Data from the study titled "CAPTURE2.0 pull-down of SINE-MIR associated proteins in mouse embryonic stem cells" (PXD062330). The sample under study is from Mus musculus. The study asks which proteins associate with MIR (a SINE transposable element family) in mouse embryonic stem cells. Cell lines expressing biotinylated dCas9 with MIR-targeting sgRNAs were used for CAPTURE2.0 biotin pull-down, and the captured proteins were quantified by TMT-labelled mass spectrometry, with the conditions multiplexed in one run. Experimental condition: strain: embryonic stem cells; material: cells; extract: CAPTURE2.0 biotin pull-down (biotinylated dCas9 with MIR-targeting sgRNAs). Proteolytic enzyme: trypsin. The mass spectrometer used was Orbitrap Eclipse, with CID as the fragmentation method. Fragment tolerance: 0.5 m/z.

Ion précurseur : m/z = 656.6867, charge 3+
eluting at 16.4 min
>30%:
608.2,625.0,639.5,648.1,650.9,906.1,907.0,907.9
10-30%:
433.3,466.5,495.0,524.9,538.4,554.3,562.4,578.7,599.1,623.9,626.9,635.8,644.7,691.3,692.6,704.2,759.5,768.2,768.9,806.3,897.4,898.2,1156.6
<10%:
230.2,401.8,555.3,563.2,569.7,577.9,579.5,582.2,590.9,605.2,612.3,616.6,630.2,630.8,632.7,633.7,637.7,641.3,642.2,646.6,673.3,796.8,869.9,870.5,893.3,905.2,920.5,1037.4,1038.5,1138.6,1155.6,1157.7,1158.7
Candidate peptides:
1. (+229.16)-K(+229.16)GSAEGSSDEEGK(+229.16) [very high]
Calculated mass: 1967.0416 Da
Mass error: -1.7 ppm
Cleavages seen: 9 of 12
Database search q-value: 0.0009
Observed mass: 1967.038 Da
Annotated peaks:
b4^2+	401.8
y2	433.3
b5^2+	466.5
b6^2+	495.0
b7^2+	538.4
y3	562.4
y3 isotope	563.2
b8^2+	582.2
b9^2+	639.5
precursor-18^3+	650.9
y4-18	673.3
y4 or y12^2+	691.3
b10^2+	704.2
b11-18^2+	759.5
b11^2+	768.9
b12^2+	796.8
y5	806.3
y6	893.3
y8	1037.4
y8 isotope	1038.5